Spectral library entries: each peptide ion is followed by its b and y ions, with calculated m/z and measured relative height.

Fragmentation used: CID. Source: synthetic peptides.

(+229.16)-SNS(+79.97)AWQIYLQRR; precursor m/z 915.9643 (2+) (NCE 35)
1) 317.202|11.0 [b1]
2) 331.220|15.0 [y2]
3) 431.245|31.0 [b2]
4) 459.279|11.0 [y3]
5) 488.788|8.0 [y7(2+)]
6) 572.363|65.0 [y4]
7) 581.828|10.0 [y8(2+)]
8) 598.244|13.0 [b3]
9) 617.346|21.0 [y9(2+)]
10) 669.281|14.0 [b4]
11) 700.845|41.0 [y10(2+)]
12) 735.426|74.0 [y5]
13) 757.867|70.0 [y11(2+)]
14) 828.908|65.0 [b11(2+)]
15) 848.510|100.0 [y6]
16) 855.360|85.0 [b5]
17) 976.569|41.0 [y7]
18) 983.419|30.0 [b6]
19) 1096.503|65.0 [b7]
20) 1162.648|51.0 [y8]
21) 1233.685|72.0 [y9]
22) 1259.566|26.0 [b8]
23) 1372.650|20.0 [b9]
24) 1400.683|16.0 [y10]
25) 1500.709|12.0 [b10]
26) 1514.726|9.0 [y11]
27) 1656.810|30.0 [b11]

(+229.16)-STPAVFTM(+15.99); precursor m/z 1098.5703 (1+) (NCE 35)
1) 317.202|2.0 [b1]
2) 414.169|2.0 [y3]
3) 418.250|24.0 [b2]
4) 513.238|1.0 [y4]
5) 586.340|37.0 [b4]
6) 681.328|23.0 [y6]
7) 685.408|100.0 [b5]
8) 782.375|8.0 [y7]
9) 832.477|85.0 [b6]
10) 933.524|93.0 [b7]

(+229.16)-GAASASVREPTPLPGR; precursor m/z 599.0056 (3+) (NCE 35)
1) 175.119|3.0 [y1]
2) 270.169|2.0 [y5(2+)]
3) 287.192|3.0 [b1]
4) 329.193|16.0 [y3]
5) 358.229|4.0 [b2]
6) 369.219|1.0 [y7(2+)]
7) 429.266|6.0 [b3]
8) 442.277|2.0 [y4]
9) 465.272|52.0 [b8(2+)]
10) 511.791|4.0 [y9(2+)]
11) 516.298|22.0 [b4]
12) 529.793|40.0 [b9(2+)]
13) 539.330|23.0 [y5]
14) 561.325|5.0 [y10(2+)]
15) 578.320|11.0 [b10(2+)]
16) 587.335|18.0 [b5]
17) 604.841|2.0 [y11(2+)]
18) 628.843|23.0 [b11(2+)]
19) 640.378|6.0 [y6]
20) 674.367|18.0 [b6]
21) 677.370|5.0 [b12(2+)]
22) 683.875|2.0 [y13(2+)]
23) 719.394|37.0 [y14(2+)]
24) 733.912|100.0 [b13(2+)]
25) 737.430|68.0 [y7]
26) 754.913|10.0 [y15(2+)]
27) 773.435|8.0 [b7]
28) 782.438|2.0 [b14(2+)]
29) 810.949|22.0 [b15(2+)]
30) 866.473|16.0 [y8]

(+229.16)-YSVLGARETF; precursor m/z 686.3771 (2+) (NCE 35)
1) 267.134|2.0 [y2]
2) 393.234|6.0 [b1]
3) 480.266|7.0 [b2]
4) 488.793|11.0 [b7(2+)]
5) 552.278|4.0 [y4]
6) 553.314|100.0 [b8(2+)]
7) 579.334|13.0 [b3]
8) 603.838|24.0 [b9(2+)]
9) 623.315|2.0 [y5]
10) 680.336|4.0 [y6]
11) 692.418|8.0 [b4]
12) 749.440|6.0 [b5]
13) 793.420|8.0 [y7]
14) 820.477|7.0 [b6]
15) 892.489|6.0 [y8]
16) 979.521|17.0 [y9]
17) 1105.620|2.0 [b8]

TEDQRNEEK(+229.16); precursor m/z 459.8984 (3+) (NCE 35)
1) 231.098|14.0 [b2]
2) 346.124|4.0 [b3]
3) 372.667|2.0 [b6(2+)]
4) 374.706|1.0 [y4(2+)]
5) 376.276|12.0 [y1]
6) 437.188|9.0 [b7(2+)]
7) 452.756|7.0 [y5(2+)]
8) 474.183|2.0 [b4]
9) 501.710|4.0 [b8(2+)]
10) 505.318|9.0 [y2]
11) 516.785|16.0 [y6(2+)]
12) 574.299|100.0 [y7(2+)]
13) 630.284|3.0 [b5]
14) 634.361|2.0 [y3]
15) 638.820|7.0 [y8(2+)]

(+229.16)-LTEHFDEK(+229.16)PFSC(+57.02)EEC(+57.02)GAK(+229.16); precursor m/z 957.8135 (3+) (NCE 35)
1) 376.276|50.0 [y1]
2) 397.207|75.0 [y5(2+)]
3) 504.334|25.0 [y3]
4) 573.345|50.0 [b3]
5) 664.365|25.0 [y4]
6) 710.403|25.0 [b4]
7) 729.903|75.0 [b8(2+)]
8) 793.408|25.0 [y5]
9) 851.964|50.0 [b10(2+)]
10) 885.950|75.0 [y11(2+)]
11) 895.480|25.0 [b11(2+)]
12) 922.450|50.0 [y6]
13) 972.499|100.0 [b6]
14) 1007.984|25.0 [y13(2+)]
15) 1040.016|50.0 [b13(2+)]
16) 1081.519|50.0 [y14(2+)]
17) 1082.481|50.0 [y7]
18) 1101.541|50.0 [b7]
19) 1104.538|25.0 [b14(2+)]
20) 1150.048|50.0 [y15(2+)]
21) 1169.513|25.0 [y8]
22) 1265.093|50.0 [y17(2+)]
23) 1413.634|75.0 [y10]

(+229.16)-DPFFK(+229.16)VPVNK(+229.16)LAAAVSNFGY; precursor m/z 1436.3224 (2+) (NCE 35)
1) 736.387|2.0 [b4]
2) 757.352|1.0 [y7]
3) 930.571|8.0 [b10(2+)]
4) 987.113|6.0 [b11(2+)]
5) 1022.632|11.0 [b12(2+)]
6) 1058.150|26.0 [b13(2+)]
7) 1068.633|2.0 [y16(2+)]
8) 1093.645|40.0 [b5]
9) 1142.167|1.0 [y17(2+)]
10) 1143.203|7.0 [b15(2+)]
11) 1186.719|3.0 [b16(2+)]
12) 1192.713|22.0 [b6]
13) 1243.741|14.0 [b17(2+)]
14) 1264.228|100.0 [y19(2+)]
15) 1289.766|1.0 [b7]
16) 1317.275|15.0 [b18(2+)]
17) 1345.786|14.0 [b19(2+)]
18) 1369.768|3.0 [y11]
19) 1388.834|4.0 [b8]
20) 1483.811|3.0 [y12]
21) 1502.877|2.0 [b9]
22) 1582.879|1.0 [y13]
23) 1679.932|26.0 [y14]
24) 1779.000|4.0 [y15]
25) 1860.135|2.0 [b10]
26) 1973.219|2.0 [b11]

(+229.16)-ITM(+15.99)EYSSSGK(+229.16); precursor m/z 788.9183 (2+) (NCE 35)
1) 343.254|78.0 [b1]
2) 376.276|19.0 [y1]
3) 433.297|39.0 [y2]
4) 444.302|40.0 [b2]
5) 520.329|35.0 [y3]
6) 591.337|17.0 [b3]
7) 607.361|54.0 [y4]
8) 617.795|4.0 [y9(2+)]
9) 694.393|79.0 [y5]
10) 720.380|51.0 [b4]
11) 857.457|100.0 [y6]
12) 883.443|36.0 [b5]
13) 970.475|20.0 [b6]
14) 986.499|40.0 [y7]
15) 1057.507|11.0 [b7]
16) 1133.535|22.0 [y8]
17) 1144.539|12.0 [b8]
18) 1201.561|8.0 [b9]
19) 1234.582|76.0 [y9]

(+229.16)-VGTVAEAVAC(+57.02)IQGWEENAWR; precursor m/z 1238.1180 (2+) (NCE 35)
1) 361.198|1.0 [y2]
2) 386.260|6.0 [b2]
3) 432.235|2.0 [y3]
4) 487.308|27.0 [b3]
5) 546.278|16.0 [y4]
6) 586.376|38.0 [b4]
7) 657.413|36.0 [b5]
8) 675.321|19.0 [y5]
9) 760.341|1.0 [y12(2+)]
10) 786.456|82.0 [b6]
11) 804.363|19.0 [y6]
12) 845.394|1.0 [y14(2+)]
13) 857.493|93.0 [b7]
14) 909.915|1.0 [y15(2+)]
15) 945.434|1.0 [y16(2+)]
16) 956.561|86.0 [b8]
17) 990.443|15.0 [y7]
18) 1027.599|50.0 [b9]
19) 1045.492|3.0 [y18(2+)]
20) 1047.464|55.0 [y8]
21) 1074.002|2.0 [y19(2+)]
22) 1175.523|29.0 [y9]
23) 1187.629|28.0 [b10]
24) 1288.607|29.0 [y10]
25) 1300.713|20.0 [b11]
26) 1428.772|29.0 [b12]
27) 1448.638|52.0 [y11]
28) 1485.793|10.0 [b13]
29) 1519.675|100.0 [y12]
30) 1618.743|40.0 [y13]
31) 1671.873|10.0 [b14]
32) 1689.780|51.0 [y14]
33) 1800.915|14.0 [b15]
34) 1818.823|21.0 [y15]
35) 1889.860|34.0 [y16]
36) 1929.958|9.0 [b16]
37) 1988.928|10.0 [y17]

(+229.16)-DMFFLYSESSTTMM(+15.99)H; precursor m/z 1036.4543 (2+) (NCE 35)
1) 345.197|11.8 [b1]
2) 434.153|11.8 [y3]
3) 476.238|11.8 [b2]
4) 535.200|11.8 [y4]
5) 595.229|5.9 [y10(2+)]
6) 623.306|35.3 [b3]
7) 636.248|5.9 [y5]
8) 723.280|17.7 [y6]
9) 770.374|52.9 [b4]
10) 810.312|52.9 [y7]
11) 864.359|5.9 [y14(2+)]
12) 883.459|100.0 [b5]
13) 939.355|17.7 [y8]
14) 1026.387|5.9 [y9]
15) 1046.522|52.9 [b6]
16) 1133.554|29.4 [b7]
17) 1189.450|29.4 [y10]
18) 1262.596|41.2 [b8]
19) 1302.534|11.8 [y11]
20) 1349.629|29.4 [b9]
21) 1436.661|11.8 [b10]
22) 1449.603|11.8 [y12]
23) 1537.708|11.8 [b11]
24) 1596.671|5.9 [y13]
25) 1638.756|11.8 [b12]
26) 1769.796|17.7 [b13]
27) 1916.832|47.1 [b14]

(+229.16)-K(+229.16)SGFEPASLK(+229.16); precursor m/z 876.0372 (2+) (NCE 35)
1) 376.276|35.0 [y1]
2) 489.360|13.0 [y2]
3) 504.300|3.0 [b5(2+)]
4) 552.826|4.0 [b6(2+)]
5) 576.392|20.0 [y3]
6) 587.428|35.0 [b1]
7) 588.345|11.0 [b7(2+)]
8) 631.861|8.0 [b8(2+)]
9) 647.429|6.0 [y4]
10) 674.460|15.0 [b2]
11) 688.403|2.0 [b9(2+)]
12) 731.482|8.0 [b3]
13) 744.482|100.0 [y5]
14) 878.550|4.0 [b4]
15) 1007.593|98.0 [b5]
16) 1020.593|8.0 [y7]
17) 1077.614|17.0 [y8]
18) 1104.645|5.0 [b6]
19) 1164.646|42.0 [y9]
20) 1175.682|20.0 [b7]
21) 1262.714|9.0 [b8]
22) 1375.799|17.0 [b9]